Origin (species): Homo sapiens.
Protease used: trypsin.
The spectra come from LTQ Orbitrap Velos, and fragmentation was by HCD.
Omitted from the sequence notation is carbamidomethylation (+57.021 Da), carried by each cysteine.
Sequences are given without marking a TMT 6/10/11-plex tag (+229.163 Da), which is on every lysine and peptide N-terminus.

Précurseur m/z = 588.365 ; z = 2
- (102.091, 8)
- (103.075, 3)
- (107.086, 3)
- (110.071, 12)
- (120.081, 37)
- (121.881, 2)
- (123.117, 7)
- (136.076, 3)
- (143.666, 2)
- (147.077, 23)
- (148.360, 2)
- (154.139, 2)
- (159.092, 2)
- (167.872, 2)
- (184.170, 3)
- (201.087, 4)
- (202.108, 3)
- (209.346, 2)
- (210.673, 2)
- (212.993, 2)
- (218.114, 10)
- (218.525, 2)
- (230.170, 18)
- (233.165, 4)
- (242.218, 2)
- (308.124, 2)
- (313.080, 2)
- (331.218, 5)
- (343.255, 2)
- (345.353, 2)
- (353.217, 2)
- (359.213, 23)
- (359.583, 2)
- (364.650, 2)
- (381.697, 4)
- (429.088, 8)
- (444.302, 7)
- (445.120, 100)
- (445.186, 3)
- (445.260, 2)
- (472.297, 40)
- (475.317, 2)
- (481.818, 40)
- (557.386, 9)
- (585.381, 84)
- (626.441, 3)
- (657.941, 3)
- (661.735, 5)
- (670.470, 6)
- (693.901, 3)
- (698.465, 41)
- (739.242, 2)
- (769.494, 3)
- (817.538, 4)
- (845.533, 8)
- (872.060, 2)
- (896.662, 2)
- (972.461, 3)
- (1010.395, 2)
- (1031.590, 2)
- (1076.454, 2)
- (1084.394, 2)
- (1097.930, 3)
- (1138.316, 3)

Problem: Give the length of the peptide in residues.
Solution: Its length is 8 residues.

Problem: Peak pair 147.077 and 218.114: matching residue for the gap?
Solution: Delta = 71.037; match: alanine (A) (residue mass 71.037).

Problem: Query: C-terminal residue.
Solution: Glutamine, i.e. Q.

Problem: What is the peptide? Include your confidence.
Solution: ELLIFLAQ (0.99)

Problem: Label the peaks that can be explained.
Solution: imm. F at 120.08, y1 at 147.08, y2-17 at 201.09, y2 at 218.11, tag ion at 230.17, a1 at 331.22, b1 at 359.21, a2 at 444.30, b2 at 472.30, a3 at 557.39, b3 at 585.38, a4 at 670.47, b4 at 698.47, a5 at 817.54, b5 at 845.53

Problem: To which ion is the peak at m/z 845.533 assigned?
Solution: At m/z 845.533: b5, corresponding to the first 5 residues (ELLIF), charge 1+.

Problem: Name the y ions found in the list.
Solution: y1 and y2.

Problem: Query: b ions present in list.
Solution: b1, b2, b3, b4 and b5.

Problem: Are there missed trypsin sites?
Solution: None were missed.